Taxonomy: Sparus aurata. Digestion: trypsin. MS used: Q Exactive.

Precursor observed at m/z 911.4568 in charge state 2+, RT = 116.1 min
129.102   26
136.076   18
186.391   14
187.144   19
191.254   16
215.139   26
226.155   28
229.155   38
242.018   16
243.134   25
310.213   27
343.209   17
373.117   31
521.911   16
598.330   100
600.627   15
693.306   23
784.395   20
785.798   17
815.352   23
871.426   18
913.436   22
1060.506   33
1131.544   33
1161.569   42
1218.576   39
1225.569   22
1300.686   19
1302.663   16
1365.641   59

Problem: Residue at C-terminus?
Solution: Arginine, symbol R.

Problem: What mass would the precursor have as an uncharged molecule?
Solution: The calculation (m/z − 1.00728) × 2 returns 1820.899 Da.

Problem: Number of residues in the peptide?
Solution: Residue count: 17.

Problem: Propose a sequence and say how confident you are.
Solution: LTLEFSAFEADGPTPAR - 0.99

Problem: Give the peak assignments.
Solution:
- y3, 343.21
- y6, 598.33
- y8, 784.40
- y9, 913.44
- y10, 1060.51
- y11, 1131.54
- y12, 1218.58
- y13, 1365.64
- b2, 215.14
- b3-H2O, 310.21
- a2, 187.14
- internal LE, 243.13

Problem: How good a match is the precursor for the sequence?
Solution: Theory gives m/z 911.4545; the error is then +2.5 ppm.

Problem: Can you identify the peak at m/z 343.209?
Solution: The peak at m/z 343.209 is the ion y3, which here means the last 3 residues (PAR), charge 1+.

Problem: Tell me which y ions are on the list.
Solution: y3, y6, y8, y9, y10, y11, y12 and y13.

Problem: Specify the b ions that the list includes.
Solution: b2.